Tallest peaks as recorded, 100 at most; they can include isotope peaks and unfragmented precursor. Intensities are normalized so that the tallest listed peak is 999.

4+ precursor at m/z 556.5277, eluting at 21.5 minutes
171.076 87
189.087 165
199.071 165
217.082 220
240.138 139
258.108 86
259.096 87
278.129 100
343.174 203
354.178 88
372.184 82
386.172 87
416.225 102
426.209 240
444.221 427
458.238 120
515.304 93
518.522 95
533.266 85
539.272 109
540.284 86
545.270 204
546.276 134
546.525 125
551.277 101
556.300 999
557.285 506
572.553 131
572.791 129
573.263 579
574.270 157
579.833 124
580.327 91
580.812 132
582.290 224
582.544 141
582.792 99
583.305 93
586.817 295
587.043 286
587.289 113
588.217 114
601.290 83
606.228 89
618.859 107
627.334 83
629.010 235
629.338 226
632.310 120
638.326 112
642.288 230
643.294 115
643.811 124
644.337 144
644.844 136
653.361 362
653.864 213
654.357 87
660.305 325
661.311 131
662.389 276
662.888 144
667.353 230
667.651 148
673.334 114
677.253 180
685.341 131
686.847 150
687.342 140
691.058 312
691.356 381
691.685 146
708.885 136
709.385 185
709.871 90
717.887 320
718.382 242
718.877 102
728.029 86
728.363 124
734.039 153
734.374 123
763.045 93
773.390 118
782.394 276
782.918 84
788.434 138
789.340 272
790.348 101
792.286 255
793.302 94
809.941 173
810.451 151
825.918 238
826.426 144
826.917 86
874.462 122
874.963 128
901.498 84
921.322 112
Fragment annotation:
- y6, 788.434
- y7, 901.498
- y8^2, 515.304
- y9^2, 579.833
- y10^2, 653.361
- y11^2, 717.887
- y13^2, 825.918
- b3, 343.174
- b4, 444.221
- b5, 573.263
- b6, 660.305
- b7, 789.340
- b13^2, 782.394
- y2-H2O, 258.108
- y2-NH3, 259.096
- y3-H2O, 386.172
- y10-H2O^2, 644.337
- y11-H2O^2, 708.885
- y11-NH3^2, 709.385
- b4-H2O, 426.209
- b5-H2O^2, 278.129
- b6-H2O, 642.288
- b13-H2O^2, 773.390
- a4, 416.225
- a5, 545.270
- a5+i, 546.276
- b5+i, 574.270
- y9^2+i, 580.327
- b6-H2O+i, 643.294
- y10-H2O^2+i, 644.844
- y10^2+i, 653.864
- y10^2+2i, 654.357
- b6+i, 661.311
- y11^2+i, 718.382
- y11^2+2i, 718.877
- b7+i, 790.348
- y13^2+i, 826.426
- y13^2+2i, 826.917
Assignment: RGETESEEFEKLKQKQQE
Match probability: 0.99
Alternative assignments: none found
PTMs: none | Chemical formula: C93H151N27O36 | Theoretical neutral mass: 2222.0815 Da | Mass error: +0.1 ppm | Intensity explained: 40% | Bond coverage: 11 of 17 | Source protein: Caldesmon (CALD1, Q05682) | Species: Homo sapiens | Precursor neutral mass: 2222.082 Da | Residues whose order the peaks leave open: R1-E3, Q14-E18

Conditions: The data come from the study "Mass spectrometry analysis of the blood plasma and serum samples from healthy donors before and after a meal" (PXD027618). Origin (species): Homo sapiens. The sample: material: blood serum; clinical group: healthy; extract: endogenous peptides (below 10 kDa ultrafiltrate, C18 desalted). The analysis was done without digesting the sample with a protease. For these measurements the instrument was Q Exactive HF.